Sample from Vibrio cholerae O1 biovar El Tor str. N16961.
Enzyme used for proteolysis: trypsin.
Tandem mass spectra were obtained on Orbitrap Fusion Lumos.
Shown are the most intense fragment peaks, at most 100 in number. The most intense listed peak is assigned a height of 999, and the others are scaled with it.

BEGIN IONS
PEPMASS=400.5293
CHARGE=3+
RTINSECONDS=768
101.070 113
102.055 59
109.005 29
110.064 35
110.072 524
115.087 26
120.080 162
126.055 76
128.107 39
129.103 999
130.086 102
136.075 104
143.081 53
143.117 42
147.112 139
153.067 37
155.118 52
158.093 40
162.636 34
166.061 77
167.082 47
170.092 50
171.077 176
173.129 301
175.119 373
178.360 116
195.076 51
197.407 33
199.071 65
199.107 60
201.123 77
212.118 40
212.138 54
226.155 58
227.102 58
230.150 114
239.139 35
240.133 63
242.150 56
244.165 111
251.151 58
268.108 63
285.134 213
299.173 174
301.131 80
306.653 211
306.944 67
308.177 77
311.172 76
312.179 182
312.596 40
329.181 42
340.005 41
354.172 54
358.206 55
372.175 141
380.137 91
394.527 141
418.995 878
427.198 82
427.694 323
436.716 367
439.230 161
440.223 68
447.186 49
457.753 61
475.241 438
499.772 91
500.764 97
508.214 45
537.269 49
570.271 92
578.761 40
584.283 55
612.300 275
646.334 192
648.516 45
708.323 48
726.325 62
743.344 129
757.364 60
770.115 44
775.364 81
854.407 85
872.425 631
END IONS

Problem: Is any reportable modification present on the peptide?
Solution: No, none.

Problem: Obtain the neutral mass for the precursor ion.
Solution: 1198.566 Da = 3 × (m/z − 1.00728).

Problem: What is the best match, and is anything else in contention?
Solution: QSLQMHYHR, probability 0.99

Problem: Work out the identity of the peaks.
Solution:
m/z 101.07: a1
m/z 110.07: immonium H
m/z 136.08: immonium Y
m/z 158.09: y1-NH3
m/z 175.12: y1
m/z 199.07: b2-NH3
m/z 306.65: y4(2+)
m/z 311.17: b3-H2O
m/z 312.18: y2
m/z 329.18: b3
m/z 354.17: b6-H2O(2+)
m/z 372.18: y5(2+)
m/z 394.53: precursor-H2O(3+)
m/z 427.69: y6-NH3(2+)
m/z 439.23: b4-H2O
m/z 475.24: y3
m/z 570.27: b5-H2O
m/z 612.30: y4
m/z 708.32: b6-NH3
m/z 726.33: y5-NH3
m/z 743.34: y5

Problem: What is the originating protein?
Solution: Putative mannose-1-phosphate guanylyltransferase (rfbA, Q07024), residues 389 to 397.

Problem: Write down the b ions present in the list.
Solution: b3.